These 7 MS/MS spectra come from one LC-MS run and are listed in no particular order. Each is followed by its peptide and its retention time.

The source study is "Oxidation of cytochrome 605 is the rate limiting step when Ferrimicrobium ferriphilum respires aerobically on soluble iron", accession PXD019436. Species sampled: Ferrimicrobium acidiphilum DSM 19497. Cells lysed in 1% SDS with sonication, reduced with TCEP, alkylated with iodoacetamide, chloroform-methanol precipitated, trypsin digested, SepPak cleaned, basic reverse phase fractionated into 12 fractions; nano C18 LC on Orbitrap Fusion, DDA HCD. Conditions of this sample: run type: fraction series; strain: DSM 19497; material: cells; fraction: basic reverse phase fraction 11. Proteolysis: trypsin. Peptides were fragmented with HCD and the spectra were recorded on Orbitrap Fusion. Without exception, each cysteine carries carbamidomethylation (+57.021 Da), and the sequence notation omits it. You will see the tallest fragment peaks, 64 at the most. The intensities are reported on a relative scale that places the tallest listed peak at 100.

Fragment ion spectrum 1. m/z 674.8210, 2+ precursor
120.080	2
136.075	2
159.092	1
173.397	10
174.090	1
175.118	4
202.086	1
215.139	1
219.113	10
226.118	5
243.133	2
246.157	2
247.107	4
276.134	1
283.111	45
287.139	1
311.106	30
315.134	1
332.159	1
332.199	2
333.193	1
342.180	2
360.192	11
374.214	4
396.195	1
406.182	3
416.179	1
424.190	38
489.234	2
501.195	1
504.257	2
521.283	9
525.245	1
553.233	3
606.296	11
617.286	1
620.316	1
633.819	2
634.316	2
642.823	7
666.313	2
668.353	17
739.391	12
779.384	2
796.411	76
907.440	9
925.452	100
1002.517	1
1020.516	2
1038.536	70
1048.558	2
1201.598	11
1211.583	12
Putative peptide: M[Oxidation]YLEGAFFQAR [99%]
Peak annotations: 175.12 -> y1, 246.16 -> y2, 374.21 -> y3, 521.28 -> y4, 668.35 -> y5, 739.39 -> y6, 796.41 -> y7, 925.45 -> y8, 1038.54 -> y9, 1201.60 -> y10, 311.11 -> b2, 424.19 -> b3, 553.23 -> b4, 504.26 -> y4-NH3, 779.38 -> y7-NH3, 907.44 -> y8-H2O, 247.11 -> b2-CH4SO, 360.19 -> b3-CH4SO, 406.18 -> b3-H2O, 489.23 -> b4-CH4SO, 283.11 -> a2, 396.20 -> a3, 642.82 -> prec-CH4SO++, 666.31 -> prec-NH3++, 215.14 -> internal LE-CO, 219.11 -> internal AF, 243.13 -> internal LE, 276.13 -> internal FQ, 120.08 -> imm(F), 136.08 -> imm(Y)
RT (min): 33.6

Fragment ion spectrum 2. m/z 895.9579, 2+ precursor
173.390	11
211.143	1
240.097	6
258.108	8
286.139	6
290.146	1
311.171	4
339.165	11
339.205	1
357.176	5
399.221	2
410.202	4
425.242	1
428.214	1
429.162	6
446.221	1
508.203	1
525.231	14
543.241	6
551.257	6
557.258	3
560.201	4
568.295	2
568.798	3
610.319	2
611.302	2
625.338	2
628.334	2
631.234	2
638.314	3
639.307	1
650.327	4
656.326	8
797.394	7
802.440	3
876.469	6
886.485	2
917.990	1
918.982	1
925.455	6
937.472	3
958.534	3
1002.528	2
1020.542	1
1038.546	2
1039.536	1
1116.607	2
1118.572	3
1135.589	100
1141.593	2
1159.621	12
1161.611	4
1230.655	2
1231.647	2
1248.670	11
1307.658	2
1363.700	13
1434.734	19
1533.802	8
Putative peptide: EQVADIPLQFVNFRD [99%]
Peak annotations: 290.15 -> y2, 551.26 -> y4, 650.33 -> y5, 797.39 -> y6, 925.46 -> y7, 1038.55 -> y8, 1135.59 -> y9, 568.30 -> y9++, 1248.67 -> y10, 1363.70 -> y11, 1434.73 -> y12, 1533.80 -> y13, 258.11 -> b2, 357.18 -> b3, 428.21 -> b4, 543.24 -> b5, 656.33 -> b6, 1141.59 -> b10, 1118.57 -> y9-NH3, 1230.66 -> y10-H2O, 1231.65 -> y10-NH3, 240.10 -> b2-H2O, 339.17 -> b3-H2O, 410.20 -> b4-H2O, 525.23 -> b5-H2O, 638.31 -> b6-H2O, 628.33 -> a6, 211.14 -> internal IP, 286.14 -> internal VAD, 339.21 -> internal PLQ, 399.22 -> internal VADI, 568.80 -> y9++ M+1
RT (min): 41.7

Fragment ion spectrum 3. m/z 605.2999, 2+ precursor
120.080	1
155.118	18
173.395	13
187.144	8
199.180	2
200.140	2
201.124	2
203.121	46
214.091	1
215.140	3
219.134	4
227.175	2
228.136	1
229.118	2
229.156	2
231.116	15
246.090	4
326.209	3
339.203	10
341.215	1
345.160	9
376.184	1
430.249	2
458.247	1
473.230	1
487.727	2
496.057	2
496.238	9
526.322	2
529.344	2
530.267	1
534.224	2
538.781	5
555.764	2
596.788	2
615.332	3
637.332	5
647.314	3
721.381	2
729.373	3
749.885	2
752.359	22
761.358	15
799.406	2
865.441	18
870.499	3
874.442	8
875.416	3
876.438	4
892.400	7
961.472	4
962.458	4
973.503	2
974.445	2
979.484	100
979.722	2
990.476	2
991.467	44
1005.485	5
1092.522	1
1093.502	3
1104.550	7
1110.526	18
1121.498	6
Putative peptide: VMNLDRFDLS [99%]
Peak annotations: 219.13 -> y2, 637.33 -> y5, 752.36 -> y6, 865.44 -> y7, 979.48 -> y8, 1110.53 -> y9, 555.76 -> y9++, 231.12 -> b2, 345.16 -> b3, 458.25 -> b4, 729.37 -> b6, 876.44 -> b7, 991.47 -> b8, 496.24 -> b8++, 1104.55 -> b9, 201.12 -> y2-H2O, 961.47 -> y8-H2O, 962.46 -> y8-NH3, 1092.52 -> y9-H2O, 1093.50 -> y9-NH3, 974.45 -> b8-NH3, 487.73 -> b8-NH3++, 203.12 -> a2, 430.25 -> a4, 596.79 -> prec-NH3++, 200.14 -> internal NL-CO, 228.14 -> internal NL, 229.12 -> internal LD, 246.09 -> internal MN, 376.18 -> internal FDL, 120.08 -> imm(F)
RT (min): 34.4

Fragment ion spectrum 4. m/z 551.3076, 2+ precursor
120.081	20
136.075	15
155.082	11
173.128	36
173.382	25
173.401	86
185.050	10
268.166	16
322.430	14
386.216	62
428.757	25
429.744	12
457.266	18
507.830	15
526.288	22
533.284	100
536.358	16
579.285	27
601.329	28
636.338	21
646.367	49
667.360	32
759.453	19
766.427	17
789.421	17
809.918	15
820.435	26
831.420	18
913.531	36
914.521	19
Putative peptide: STGPLLFPNR [99%]
Peak annotations: 386.22 -> y3, 533.28 -> y4, 646.37 -> y5, 759.45 -> y6, 428.76 -> y7++, 913.53 -> y8, 457.27 -> y8++, 268.17 -> internal GPL, 120.08 -> imm(F)
RT (min): 30.0

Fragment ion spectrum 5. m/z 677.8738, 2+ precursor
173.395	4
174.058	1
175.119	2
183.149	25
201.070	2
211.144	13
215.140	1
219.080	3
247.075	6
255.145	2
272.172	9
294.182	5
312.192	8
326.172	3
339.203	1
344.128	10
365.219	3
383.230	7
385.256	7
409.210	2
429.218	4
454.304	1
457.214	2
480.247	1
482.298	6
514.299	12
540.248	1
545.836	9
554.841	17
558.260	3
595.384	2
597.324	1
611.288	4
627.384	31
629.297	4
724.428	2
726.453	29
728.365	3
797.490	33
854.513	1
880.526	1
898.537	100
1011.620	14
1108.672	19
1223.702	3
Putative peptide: MDPITAVIEIPR [99%]
Peak annotations: 175.12 -> y1, 272.17 -> y2, 385.26 -> y3, 514.30 -> y4, 627.38 -> y5, 726.45 -> y6, 797.49 -> y7, 898.54 -> y8, 1011.62 -> y9, 1108.67 -> y10, 554.84 -> y10++, 1223.70 -> y11, 247.08 -> b2, 344.13 -> b3, 457.21 -> b4, 558.26 -> b5, 629.30 -> b6, 728.37 -> b7, 255.15 -> y2-NH3, 880.53 -> y8-H2O, 545.84 -> y10-H2O++, 540.25 -> b5-H2O, 611.29 -> b6-H2O, 219.08 -> a2, 429.22 -> a4, 183.15 -> internal PI-CO, 211.14 -> internal PI, 215.14 -> internal IT, 294.18 -> internal PIT-H2O, 312.19 -> internal PIT, 326.17 -> internal DPI, 383.23 -> internal PITA, 482.30 -> internal PITAV, 595.38 -> internal PITAVI
RT (min): 39.6

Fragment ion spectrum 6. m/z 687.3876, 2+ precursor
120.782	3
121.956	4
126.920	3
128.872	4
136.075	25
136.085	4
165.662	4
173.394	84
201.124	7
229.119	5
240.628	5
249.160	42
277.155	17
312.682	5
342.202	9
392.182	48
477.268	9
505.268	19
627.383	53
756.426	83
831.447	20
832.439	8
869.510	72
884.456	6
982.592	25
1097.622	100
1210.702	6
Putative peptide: YLDLIEPIIER [99%]
Peak annotations: 627.38 -> y5, 756.43 -> y6, 869.51 -> y7, 982.59 -> y8, 1097.62 -> y9, 1210.70 -> y10, 277.16 -> b2, 392.18 -> b3, 505.27 -> b4, 249.16 -> a2, 477.27 -> a4, 201.12 -> internal LD-CO, 229.12 -> internal LD, 342.20 -> internal LDL, 136.08 -> imm(Y)
RT (min): 40.1

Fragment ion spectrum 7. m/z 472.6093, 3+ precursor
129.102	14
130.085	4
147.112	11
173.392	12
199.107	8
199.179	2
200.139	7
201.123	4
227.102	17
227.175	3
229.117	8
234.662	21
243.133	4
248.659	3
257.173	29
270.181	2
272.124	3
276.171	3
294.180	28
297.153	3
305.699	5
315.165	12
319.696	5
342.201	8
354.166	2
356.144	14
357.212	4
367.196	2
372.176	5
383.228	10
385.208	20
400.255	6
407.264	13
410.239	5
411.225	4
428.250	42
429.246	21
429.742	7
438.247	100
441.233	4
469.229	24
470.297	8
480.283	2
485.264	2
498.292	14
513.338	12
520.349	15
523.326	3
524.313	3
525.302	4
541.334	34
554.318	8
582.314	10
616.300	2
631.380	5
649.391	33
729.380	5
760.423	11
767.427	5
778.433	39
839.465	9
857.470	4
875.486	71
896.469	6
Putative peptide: AKDLLPEELIFK [99%]
Peak annotations: 147.11 -> y1, 294.18 -> y2, 407.26 -> y3, 520.35 -> y4, 649.39 -> y5, 778.43 -> y6, 875.49 -> y7, 438.25 -> y7++, 200.14 -> b2, 315.17 -> b3, 428.25 -> b4, 541.33 -> b5, 319.70 -> b6++, 767.43 -> b7, 896.47 -> b8, 129.10 -> y1-H2O, 130.09 -> y1-NH3, 276.17 -> y2-H2O, 631.38 -> y5-H2O, 760.42 -> y6-H2O, 857.47 -> y7-H2O, 297.15 -> b3-H2O, 410.24 -> b4-H2O, 411.23 -> b4-NH3, 523.33 -> b5-H2O, 400.26 -> a4, 513.34 -> a5, 199.11 -> internal PE-CO, 199.18 -> internal LL-CO, 201.12 -> internal DL-CO, 227.10 -> internal PE, 227.18 -> internal LL, 229.12 -> internal DL, 243.13 -> internal EL, 342.20 -> internal DLL, 354.17 -> internal EEL-H2O, 356.14 -> internal PEE, 357.21 -> internal KDL, 372.18 -> internal EEL, 469.23 -> internal LPEE, 470.30 -> internal KDLL, 582.31 -> internal PEELI, 729.38 -> internal PEELIF
RT (min): 35.0